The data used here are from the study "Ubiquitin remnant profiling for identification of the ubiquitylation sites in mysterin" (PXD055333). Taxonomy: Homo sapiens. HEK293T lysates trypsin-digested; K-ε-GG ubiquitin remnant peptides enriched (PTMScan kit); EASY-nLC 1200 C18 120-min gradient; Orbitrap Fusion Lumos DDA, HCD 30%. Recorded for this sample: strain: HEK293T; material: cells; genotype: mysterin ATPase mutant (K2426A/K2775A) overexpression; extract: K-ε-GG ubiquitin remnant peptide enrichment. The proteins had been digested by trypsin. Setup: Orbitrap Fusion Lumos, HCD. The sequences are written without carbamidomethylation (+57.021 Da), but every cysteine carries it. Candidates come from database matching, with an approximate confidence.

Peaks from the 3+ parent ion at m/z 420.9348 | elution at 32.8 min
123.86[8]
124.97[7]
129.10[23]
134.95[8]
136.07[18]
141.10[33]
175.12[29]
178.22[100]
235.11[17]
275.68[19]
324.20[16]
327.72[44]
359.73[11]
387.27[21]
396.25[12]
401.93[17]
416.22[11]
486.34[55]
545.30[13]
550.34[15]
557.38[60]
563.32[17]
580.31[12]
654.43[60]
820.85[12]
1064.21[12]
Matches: {"KK[+114.0429]VHPAVVIR": "likely, 70%", "K[+114.0429]KVHPAVVIR": "unlikely, 25%"}
Protein's organism: Homo sapiens
Neutral mass: 1259.783 Da
Fragment assignments, taking the likeliest candidate: y1 at 175.12 | y6^2 at 327.72 | y3 at 387.27 | y7^2 at 396.25 | y4 at 486.34 | y5 at 557.38 | y6 at 654.43